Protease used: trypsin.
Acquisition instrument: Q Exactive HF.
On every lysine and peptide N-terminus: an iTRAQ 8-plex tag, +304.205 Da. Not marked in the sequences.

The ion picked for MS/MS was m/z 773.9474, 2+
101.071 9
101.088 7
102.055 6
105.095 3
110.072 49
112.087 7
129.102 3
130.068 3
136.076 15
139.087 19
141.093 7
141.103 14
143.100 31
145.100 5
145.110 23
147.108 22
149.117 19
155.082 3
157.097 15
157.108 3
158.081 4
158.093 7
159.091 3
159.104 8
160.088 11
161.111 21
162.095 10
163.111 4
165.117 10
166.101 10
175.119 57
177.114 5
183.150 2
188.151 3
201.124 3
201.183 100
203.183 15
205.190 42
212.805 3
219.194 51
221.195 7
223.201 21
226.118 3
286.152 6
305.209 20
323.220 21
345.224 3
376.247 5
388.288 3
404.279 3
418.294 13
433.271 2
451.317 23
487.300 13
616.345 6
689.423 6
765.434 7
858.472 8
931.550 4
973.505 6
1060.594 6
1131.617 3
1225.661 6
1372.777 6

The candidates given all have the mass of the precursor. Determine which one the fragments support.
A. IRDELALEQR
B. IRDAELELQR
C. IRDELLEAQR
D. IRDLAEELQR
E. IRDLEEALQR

E, which is IRDLEEALQR.

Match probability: 99%
Labelled peaks:
ion	m/z
immonium Q	101.071
immonium E	102.055
immonium R-17	112.087
y1-18	157.108
y1-17	158.093
y1	175.119
y2-17	286.152
b1	418.294
y4	487.300
y5	616.345
b3	689.423
precursor-17^2	765.434
y7	858.472
b5	931.550
y8	973.505
b6	1060.594
b7	1131.617
b9	1372.777